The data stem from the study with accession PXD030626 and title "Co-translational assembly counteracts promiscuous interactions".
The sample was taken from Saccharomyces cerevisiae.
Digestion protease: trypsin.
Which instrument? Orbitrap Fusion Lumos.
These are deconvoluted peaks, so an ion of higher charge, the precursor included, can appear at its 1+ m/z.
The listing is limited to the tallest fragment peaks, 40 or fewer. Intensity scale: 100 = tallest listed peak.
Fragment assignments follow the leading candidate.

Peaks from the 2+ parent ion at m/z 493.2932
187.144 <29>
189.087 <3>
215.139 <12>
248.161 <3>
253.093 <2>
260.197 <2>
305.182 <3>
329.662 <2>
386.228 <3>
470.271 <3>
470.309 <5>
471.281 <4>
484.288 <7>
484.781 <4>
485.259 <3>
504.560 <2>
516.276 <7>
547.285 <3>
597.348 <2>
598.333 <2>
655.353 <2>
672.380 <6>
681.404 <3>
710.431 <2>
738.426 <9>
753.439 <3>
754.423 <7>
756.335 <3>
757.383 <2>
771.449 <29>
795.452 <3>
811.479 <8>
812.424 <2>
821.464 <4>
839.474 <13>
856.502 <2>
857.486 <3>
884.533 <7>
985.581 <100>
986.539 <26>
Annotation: y2 +TK 248.161, y3 +G 305.182, y5 +PN 516.276, y6 +R 672.380, y7 +V 771.449, y7 2+ 386.228, y8 +L 884.533, b2 +TL 215.139, b4 +VR 470.309, b6 +PN 681.404, b7 +G 738.426, b8 +T 839.474, y6-NH3 655.353, y7-H2O 753.439, y7-NH3 754.423, b8-H2O 821.464, a2 187.144, a7 710.431, a8 811.479, p-H2O 2+ 484.288, p-NH3 2+ 484.781, p 985.581
Peptide matches:
  TLVRPNGTK, probability 99%
Explained intensity: 80%
Backbone bonds with an ion: 7 of 8
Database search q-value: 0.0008
From protein: Large ribosomal subunit protein uL23 (RPL25, P04456)
Species: Saccharomyces cerevisiae